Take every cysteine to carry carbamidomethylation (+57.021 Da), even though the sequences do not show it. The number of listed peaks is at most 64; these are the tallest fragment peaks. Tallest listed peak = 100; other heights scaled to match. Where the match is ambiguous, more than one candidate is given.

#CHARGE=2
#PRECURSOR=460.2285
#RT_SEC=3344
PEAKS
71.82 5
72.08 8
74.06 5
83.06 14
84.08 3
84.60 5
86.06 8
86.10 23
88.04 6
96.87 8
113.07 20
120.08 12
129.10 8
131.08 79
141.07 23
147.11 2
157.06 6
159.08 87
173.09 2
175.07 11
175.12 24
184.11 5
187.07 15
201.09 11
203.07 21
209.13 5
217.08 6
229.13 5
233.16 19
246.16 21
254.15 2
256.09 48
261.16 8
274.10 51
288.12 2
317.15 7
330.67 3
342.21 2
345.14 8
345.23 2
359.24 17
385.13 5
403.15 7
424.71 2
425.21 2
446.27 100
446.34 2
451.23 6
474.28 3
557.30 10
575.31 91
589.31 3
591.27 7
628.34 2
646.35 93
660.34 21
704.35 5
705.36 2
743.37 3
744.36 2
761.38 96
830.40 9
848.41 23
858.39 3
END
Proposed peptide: ASDAESLAR (99%)
Mods: none
Monoisotopic mass: 918.4407 Da
Mass error: +1.9 ppm
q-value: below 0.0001
Observed mass: 918.442 Da
Annotated peaks:
446.27	y(4)+
761.38	y(7)+
646.35	y(6)+
575.31	y(5)+
159.08	b(2)+
131.08	a(2)+
274.10	b(3)+
256.09	b(3)-H2O+
175.12	y(1)+
141.07	b(2)-H2O+
86.10	Imm-L/I
848.41	y(8)+
203.07	SD internal
246.16	y(2)+
359.24	y(3)+
187.07	DA internal
201.09	AE internal
175.07	SD-CO internal
557.30	y(5)-H2O+
830.40	y(8)-H2O+
345.14	b(4)+
317.15	a(4)+
403.15	SDAE internal
217.08	ES internal
451.23	prec-H2O++
88.04	Imm-D
229.13	y(2)-NH3+
743.37	y(7)-H2O+
628.34	y(6)-H2O+
288.12	AES internal
342.21	y(3)-NH3+
173.09	AE-CO internal
424.71	y(8)++

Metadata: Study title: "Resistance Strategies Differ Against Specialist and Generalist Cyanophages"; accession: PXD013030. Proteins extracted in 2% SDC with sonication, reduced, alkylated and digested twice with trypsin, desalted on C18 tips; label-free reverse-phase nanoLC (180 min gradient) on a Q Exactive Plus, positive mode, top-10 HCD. The sample: organism: Synechococcus; treatment: cyanophage infection. The proteins had been digested by trypsin. Fragmentation mode: HCD.